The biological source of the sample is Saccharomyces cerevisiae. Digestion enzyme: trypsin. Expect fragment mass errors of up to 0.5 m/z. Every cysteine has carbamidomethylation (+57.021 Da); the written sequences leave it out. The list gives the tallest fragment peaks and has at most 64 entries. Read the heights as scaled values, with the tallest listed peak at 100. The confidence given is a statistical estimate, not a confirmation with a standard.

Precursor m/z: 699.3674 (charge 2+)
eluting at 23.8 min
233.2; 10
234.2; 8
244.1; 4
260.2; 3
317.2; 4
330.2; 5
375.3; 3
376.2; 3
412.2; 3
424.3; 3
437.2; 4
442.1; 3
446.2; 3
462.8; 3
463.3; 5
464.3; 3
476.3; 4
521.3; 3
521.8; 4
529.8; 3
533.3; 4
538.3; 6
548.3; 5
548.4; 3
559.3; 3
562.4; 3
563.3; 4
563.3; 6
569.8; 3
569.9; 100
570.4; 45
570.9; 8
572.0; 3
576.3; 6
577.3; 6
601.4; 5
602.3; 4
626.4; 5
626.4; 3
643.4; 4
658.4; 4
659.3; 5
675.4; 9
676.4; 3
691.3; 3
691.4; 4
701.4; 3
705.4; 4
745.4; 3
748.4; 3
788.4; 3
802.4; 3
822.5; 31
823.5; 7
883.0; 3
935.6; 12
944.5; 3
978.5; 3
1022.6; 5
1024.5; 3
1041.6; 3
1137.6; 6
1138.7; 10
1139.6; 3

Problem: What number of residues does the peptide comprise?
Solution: 12 residues in total.

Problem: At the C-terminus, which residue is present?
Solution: K, lysine.

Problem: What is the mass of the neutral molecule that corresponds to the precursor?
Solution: 1396.720 Da, which is the difference m/z − 1.00728 multiplied by 2.

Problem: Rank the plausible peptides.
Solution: FLDSLFNSVDIK, almost certain, 99%

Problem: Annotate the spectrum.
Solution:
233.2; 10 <a2>
234.2; 8 <?>
244.1; 4 <?>
260.2; 3 <y2>
317.2; 4 <?>
330.2; 5 <?>
375.3; 3 <y3>
376.2; 3 <b3>
412.2; 3 <?>
424.3; 3 <?>
437.2; 4 <?>
442.1; 3 <?>
446.2; 3 <?>
462.8; 3 <?>
463.3; 5 <b4>
464.3; 3 <?>
476.3; 4 <?>
521.3; 3 <?>
521.8; 4 <?>
529.8; 3 <?>
533.3; 4 <?>
538.3; 6 <?>
548.3; 5 <a5>
548.4; 3 <?>
559.3; 3 <?>
562.4; 3 <?>
563.3; 4 <?>
563.3; 6 <?>
569.8; 3 <?>
569.9; 100 <?>
570.4; 45 <?>
570.9; 8 <?>
572.0; 3 <?>
576.3; 6 <b5>
577.3; 6 <?>
601.4; 5 <?>
602.3; 4 <?>
626.4; 5 <?>
626.4; 3 <?>
643.4; 4 <?>
658.4; 4 <y6-NH3>
659.3; 5 <?>
675.4; 9 <y6>
676.4; 3 <y6 iso1>
691.3; 3 <?>
691.4; 4 <?>
701.4; 3 <?>
705.4; 4 <b6-H2O>
745.4; 3 <?>
748.4; 3 <?>
788.4; 3 <?>
802.4; 3 <?>
822.5; 31 <y7>
823.5; 7 <y7 iso1>
883.0; 3 <?>
935.6; 12 <y8>
944.5; 3 <?>
978.5; 3 <?>
1022.6; 5 <y9>
1024.5; 3 <?>
1041.6; 3 <?>
1137.6; 6 <y10>
1138.7; 10 <b10>
1139.6; 3 <b10 iso1>

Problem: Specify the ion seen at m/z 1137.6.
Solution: m/z 1137.6, ion y10, the last 10 residues (DSLFNSVDIK), charge 1+.

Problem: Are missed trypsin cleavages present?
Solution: Zero.

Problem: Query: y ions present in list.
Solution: y2, y3, y6, y7, y8, y9 and y10.